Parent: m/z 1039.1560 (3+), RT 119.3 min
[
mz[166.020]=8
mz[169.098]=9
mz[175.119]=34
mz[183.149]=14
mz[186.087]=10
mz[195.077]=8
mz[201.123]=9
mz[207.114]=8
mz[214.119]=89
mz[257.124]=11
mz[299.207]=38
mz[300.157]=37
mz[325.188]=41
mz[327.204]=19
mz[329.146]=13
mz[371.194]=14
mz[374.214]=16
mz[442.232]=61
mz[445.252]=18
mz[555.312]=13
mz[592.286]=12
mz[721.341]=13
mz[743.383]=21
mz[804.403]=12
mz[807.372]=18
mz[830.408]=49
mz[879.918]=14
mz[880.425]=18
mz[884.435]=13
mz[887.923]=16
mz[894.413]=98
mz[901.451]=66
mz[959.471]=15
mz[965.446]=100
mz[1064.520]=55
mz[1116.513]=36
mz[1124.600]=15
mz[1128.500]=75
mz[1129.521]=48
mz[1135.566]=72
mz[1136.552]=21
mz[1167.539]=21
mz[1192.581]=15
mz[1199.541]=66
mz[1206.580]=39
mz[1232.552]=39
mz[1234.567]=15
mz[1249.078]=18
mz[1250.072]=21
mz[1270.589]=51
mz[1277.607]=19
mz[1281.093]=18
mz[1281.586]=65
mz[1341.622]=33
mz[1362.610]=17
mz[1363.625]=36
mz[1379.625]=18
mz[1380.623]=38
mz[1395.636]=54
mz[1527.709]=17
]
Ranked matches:
* AAAIDINNTGPGDFPLNAAAAYASSQM[+15.9949]AAQR and a sodium ion in place of a proton (+21.982 Da), position not fixed by the fragments (confidence 90%)
Observed mass: 3114.446 Da
Peak annotations:
* 175.119 = y1
* 374.214 = y3
* 445.252 = y4
* 592.286 = y5
* 807.372 = y7
* 894.413 = y8
* 965.446 = y9
* 1128.500 = y10
* 1199.541 = y11
* 1270.589 = y12
* 1341.622 = y13
* 1116.513 = y22^2
* 1281.093 = y25^2
* 214.119 = b3
* 327.204 = b4
* 442.232 = b5
* 555.312 = b6
* 884.435 = b9
* 1232.552 = b13
* 1379.625 = b14
* 743.383 = y7-64
* 830.408 = y8-64
* 901.451 = y9-64
* 1206.580 = y12-64
* 1395.636 = y14-17
* 1249.078 = y25-64^2
* 1362.610 = b14-17
* 299.207 = a4
* 186.087 = int(NA)
* 257.124 = int(NAA)
* 300.157 = int(AID)
* 325.188 = int(PLN)
* 371.194 = int(AAID)

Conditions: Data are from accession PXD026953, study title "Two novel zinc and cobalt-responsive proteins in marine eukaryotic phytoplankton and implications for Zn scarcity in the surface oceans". Recorded for this sample: organism: Thalassiosira pseudonana; strain: CCMP1335; material: whole cells; treatment: cobalt added (no zinc); time: log phase; medium: EDTA-buffered trace metal seawater medium. For digestion, trypsin was used. Source instrument: Q Exactive.